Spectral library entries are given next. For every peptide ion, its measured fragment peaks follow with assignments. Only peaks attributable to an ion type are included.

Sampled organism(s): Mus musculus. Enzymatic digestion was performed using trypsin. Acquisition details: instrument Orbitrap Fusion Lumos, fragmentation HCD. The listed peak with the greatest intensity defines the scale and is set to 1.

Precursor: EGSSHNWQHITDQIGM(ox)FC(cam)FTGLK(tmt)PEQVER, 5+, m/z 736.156
[120.081, 0.689] "imm F";
[133.043, 0.106] "imm C(cam)";
[175.119, 0.219] "y1";
[230.170, 0.339] "intact tag";
[355.161, 0.090] "internal PEQ";
[523.216, 0.165] "b9-H2O++";
[528.371, 0.143] "internal GLK(tmt)";
[531.289, 0.153] "y4";
[532.221, 0.214] "b9++";
[557.824, 0.131] "y7++";
[588.763, 0.082] "b10++";
[594.227, 0.088] "b6-H2O";
[614.366, 0.096] "y8++";
[629.419, 0.143] "internal TGLK(tmt)";
[630.281, 0.081] "b11-H2O++";
[642.878, 0.518] "y9++";
[687.796, 0.244] "b12-H2O++";
[693.401, 0.882] "y10++";
[696.804, 0.396] "b12++";
[751.824, 0.285] "b13-H2O++";
[752.324, 0.305] "b13-H2O++ iso1";
[757.384, 0.714] "y6";
[760.830, 0.667] "b13++";
[766.936, 1.000] "y11++";
[798.319, 0.089] "b7";
[836.877, 0.161] "b15-H2O++";
[845.882, 0.329] "b15++";
[846.951, 0.429] "y12++";
[847.452, 0.554] "y12++ iso1";
[908.365, 0.195] "b8-H2O";
[920.485, 0.271] "y13++";
[920.987, 0.512] "y13++ iso1";
[926.374, 0.190] "b8";
[1045.424, 0.100] "b9-H2O";
[1063.434, 0.151] "b9";
[1176.519, 0.085] "b10"
How sure: 0.99

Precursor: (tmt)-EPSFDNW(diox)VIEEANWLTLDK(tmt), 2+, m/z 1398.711
[159.092, 0.059] "imm W";
[230.170, 1.000] "intact tag";
[331.218, 0.466] "a1";
[359.213, 0.772] "b1";
[376.276, 0.970] "y1";
[432.188, 0.036] "internal NW(diox)V";
[447.188, 0.117] "internal PSFD";
[448.147, 0.046] "internal DNW(diox)";
[456.266, 0.084] "b2";
[491.303, 0.261] "y2";
[515.304, 0.062] "a3";
[543.298, 0.146] "b3";
[547.215, 0.042] "internal DNW(diox)V";
[561.231, 0.084] "internal PSFDN";
[604.388, 0.259] "y3";
[662.372, 0.140] "a4";
[690.367, 0.080] "b4";
[705.435, 0.488] "y4";
[779.301, 0.102] "internal PSFDNW(diox)";
[805.394, 0.458] "b5";
[818.519, 0.272] "y5";
[919.439, 0.128] "b6";
[1004.598, 0.177] "y6";
[1109.511, 0.135] "a7";
[1118.641, 0.132] "y7";
[1137.505, 0.396] "b7";
[1189.677, 0.146] "y8";
[1208.579, 0.146] "a8";
[1236.575, 0.305] "b8";
[1318.720, 0.084] "y9";
[1319.724, 0.087] "y9 iso1";
[1349.658, 0.161] "b9";
[1390.207, 0.054] "precursor-NH3++";
[1447.763, 0.120] "y10";
[1478.701, 0.112] "b10";
[1479.704, 0.121] "b10 iso1";
[1560.849, 0.064] "y11";
[1561.849, 0.074] "y11 iso1";
[1607.743, 0.085] "b11";
[1608.746, 0.103] "b11 iso1";
[1792.825, 0.048] "b13"
How sure: 0.90